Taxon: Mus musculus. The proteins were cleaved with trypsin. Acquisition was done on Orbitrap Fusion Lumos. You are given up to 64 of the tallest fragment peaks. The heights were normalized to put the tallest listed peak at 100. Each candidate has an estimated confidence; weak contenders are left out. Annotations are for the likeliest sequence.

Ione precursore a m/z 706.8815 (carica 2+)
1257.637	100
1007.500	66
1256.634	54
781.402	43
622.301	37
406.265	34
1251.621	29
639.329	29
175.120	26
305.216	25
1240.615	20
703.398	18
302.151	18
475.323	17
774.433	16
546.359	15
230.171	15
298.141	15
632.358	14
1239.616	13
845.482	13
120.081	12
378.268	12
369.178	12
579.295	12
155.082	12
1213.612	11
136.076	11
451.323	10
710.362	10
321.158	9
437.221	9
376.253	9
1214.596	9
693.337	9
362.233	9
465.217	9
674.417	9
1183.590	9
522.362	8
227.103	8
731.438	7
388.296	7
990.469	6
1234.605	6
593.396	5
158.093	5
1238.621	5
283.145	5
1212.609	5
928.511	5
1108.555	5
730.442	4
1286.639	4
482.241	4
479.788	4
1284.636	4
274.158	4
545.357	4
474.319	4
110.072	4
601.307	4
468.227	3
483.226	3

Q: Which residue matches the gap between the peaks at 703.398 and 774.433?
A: gap=71.035; residue=alanine (A); residue mass=71.037

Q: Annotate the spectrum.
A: 175.12 [y1] | 639.33 [y5] | 710.36 [y6] | 781.40 [y7] | 1007.50 [y9] | 406.27 [b1] | 632.36 [b3] | 703.40 [b4] | 774.43 [b5] | 928.51 [b7] | 158.09 [y1-NH3] | 321.16 [y2-NH3] | 468.23 [y3-NH3] | 622.30 [y5-NH3] | 693.34 [y6-NH3] | 990.47 [y9-NH3] | 378.27 [a1] | 475.32 [a2] | 155.08 [int(PG)] | 227.10 [int(PE)] | 298.14 [int(PEA)] | 302.15 [int(PGF)] | 369.18 [int(PEAA)] | 465.22 [int(PGFY)] | 120.08 [Imm-F] | 136.08 [Imm-Y] | 305.22 [cleaved tag]

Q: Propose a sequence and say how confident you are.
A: (tmtpro)-TPEAAPGFYR (confidence 0.99)